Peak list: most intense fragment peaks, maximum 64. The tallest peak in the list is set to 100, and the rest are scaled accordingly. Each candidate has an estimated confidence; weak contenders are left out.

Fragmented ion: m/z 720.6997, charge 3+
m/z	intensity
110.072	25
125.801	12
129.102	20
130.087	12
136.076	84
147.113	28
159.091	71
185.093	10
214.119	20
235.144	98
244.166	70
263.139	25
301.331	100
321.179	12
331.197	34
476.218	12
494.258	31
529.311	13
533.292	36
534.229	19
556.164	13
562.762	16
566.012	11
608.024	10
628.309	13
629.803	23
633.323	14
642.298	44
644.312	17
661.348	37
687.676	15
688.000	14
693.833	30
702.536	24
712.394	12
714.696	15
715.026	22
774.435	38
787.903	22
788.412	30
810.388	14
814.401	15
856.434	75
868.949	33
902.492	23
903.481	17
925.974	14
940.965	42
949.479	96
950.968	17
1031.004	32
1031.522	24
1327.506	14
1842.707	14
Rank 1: VYWHREGTTQQLQTTSPK
Match confidence: 99%
Other candidates: none in contention
PTMs: none; Formula: C95H146N28O30; Mass error: +0.6 ppm; Bond coverage: 11 of 17; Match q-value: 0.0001; From protein: RNA-binding protein 26 (Rbm26, Q6NZN0); Species: Mus musculus; Precursor neutral mass: 2159.077 Da
Peak labels: immonium H 110.072, y1-H2O+ 129.102, y1-NH3+ 130.087, immonium Y 136.076, y1+ 147.113, immonium W 159.091, int. SP 185.093, a2+ 235.144, y2+ 244.166, b2+ 263.139, y3+ 331.197, y5+ 533.292, b10++ 629.803, y16+++ 633.323, y6+ 661.348, y17+++ 687.676, b11++ 693.833, prec-H2O+++ 714.696, prec-NH3+++ 715.026, y7+ 774.435, y14++ 787.903, b13++ 814.401, y15++ 856.434, y8+ 902.492, y16-NH3++ 940.965, y16++ 949.479, y17++ 1031.004

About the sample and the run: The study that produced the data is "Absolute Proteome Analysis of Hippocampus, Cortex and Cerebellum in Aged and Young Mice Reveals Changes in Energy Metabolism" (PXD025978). Sample: Mus musculus. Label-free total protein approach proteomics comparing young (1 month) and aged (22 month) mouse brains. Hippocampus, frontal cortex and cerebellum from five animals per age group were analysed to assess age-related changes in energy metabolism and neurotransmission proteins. Proteolysis: trypsin. Tandem mass spectra were obtained on Q Exactive HF by means of HCD fragmentation.